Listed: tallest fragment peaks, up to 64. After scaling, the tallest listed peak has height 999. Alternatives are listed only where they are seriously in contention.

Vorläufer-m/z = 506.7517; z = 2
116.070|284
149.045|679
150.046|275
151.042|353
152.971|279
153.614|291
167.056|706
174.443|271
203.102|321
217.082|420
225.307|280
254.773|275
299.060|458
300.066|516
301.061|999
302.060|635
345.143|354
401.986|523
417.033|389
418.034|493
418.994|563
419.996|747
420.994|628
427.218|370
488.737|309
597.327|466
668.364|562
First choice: TDQAAVM[+15.9949]EK[+4.0251] (very strong)
Theoretical neutral mass: 1011.4845 Da | Protein: Inactive tyrosine-protein kinase PEAK1 (PEAK1, Q9H792) | Residues whose order the peaks leave open: T1-D2, A5-V6, M7-K9
Matched peaks: y6 668.364, y5 597.327, b2 217.082, y3 427.218, b3 345.143

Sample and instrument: Sample origin: Homo sapiens. Sample conditions: strain: HAP1; material: cells; dose: 5 µM; time: 4 hours; extract: diGly (ubiquitin remnant) peptide enrichment. Protease used: trypsin. Instrument: Q Exactive Plus (fragmentation by HCD).